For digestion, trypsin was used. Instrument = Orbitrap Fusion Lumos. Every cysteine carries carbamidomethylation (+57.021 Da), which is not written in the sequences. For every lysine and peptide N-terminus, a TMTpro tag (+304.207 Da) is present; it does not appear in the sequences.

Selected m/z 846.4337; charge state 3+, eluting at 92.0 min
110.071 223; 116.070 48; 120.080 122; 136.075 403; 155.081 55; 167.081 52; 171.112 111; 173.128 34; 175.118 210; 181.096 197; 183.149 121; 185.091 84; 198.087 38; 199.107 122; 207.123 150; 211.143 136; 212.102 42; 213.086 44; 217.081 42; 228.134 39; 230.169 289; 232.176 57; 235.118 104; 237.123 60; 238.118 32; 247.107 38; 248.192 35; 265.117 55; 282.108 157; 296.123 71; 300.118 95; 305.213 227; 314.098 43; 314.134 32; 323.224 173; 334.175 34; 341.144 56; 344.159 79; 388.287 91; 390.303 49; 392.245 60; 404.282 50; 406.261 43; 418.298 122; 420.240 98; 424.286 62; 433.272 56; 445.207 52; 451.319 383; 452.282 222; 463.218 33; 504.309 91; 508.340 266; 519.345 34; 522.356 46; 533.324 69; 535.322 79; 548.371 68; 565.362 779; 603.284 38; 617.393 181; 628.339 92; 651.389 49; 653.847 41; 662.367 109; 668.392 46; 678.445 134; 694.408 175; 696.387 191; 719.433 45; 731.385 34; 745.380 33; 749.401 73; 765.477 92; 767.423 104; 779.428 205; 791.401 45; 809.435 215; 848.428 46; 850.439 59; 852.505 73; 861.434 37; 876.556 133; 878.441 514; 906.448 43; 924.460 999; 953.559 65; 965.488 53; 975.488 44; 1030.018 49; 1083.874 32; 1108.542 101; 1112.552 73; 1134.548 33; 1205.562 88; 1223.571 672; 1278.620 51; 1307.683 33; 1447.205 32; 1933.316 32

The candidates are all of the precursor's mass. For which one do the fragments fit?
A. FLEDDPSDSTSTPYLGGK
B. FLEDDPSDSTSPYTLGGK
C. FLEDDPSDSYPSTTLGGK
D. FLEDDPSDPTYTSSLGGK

It is D, FLEDDPSDPTYTSSLGGK. How many b and y ions does each candidate match? 10 for A, 10 for B, 10 for C and 13 for D.

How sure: very strong, 99%
Annotated peaks:
* 451.319 = y1
* 508.340 = y2
* 678.445 = y4
* 765.477 = y5
* 852.505 = y6
* 953.559 = y7
* 452.282 = b1
* 565.362 = b2
* 694.408 = b3
* 809.435 = b4
* 924.460 = b5
* 1108.542 = b7
* 1223.571 = b8
* 906.448 = b5-H2O
* 1205.562 = b8-H2O
* 424.286 = a1
* 167.081 = int. PS-H2O
* 171.112 = int. LG
* 181.096 = int. PT-H2O
* 185.091 = int. PS
* 199.107 = int. PT
* 213.086 = int. DP
* 228.134 = int. LGG
* 237.123 = int. TY-CO
* 247.107 = int. TY-H2O
* 265.117 = int. TY
* 282.108 = int. DPS-H2O
* 296.123 = int. DPT-H2O
* 300.118 = int. DPS
* 314.134 = int. DPT
* 463.218 = int. PTYT
* 120.080 = immonium F
* 136.075 = immonium Y
* 305.213 = cleaved tag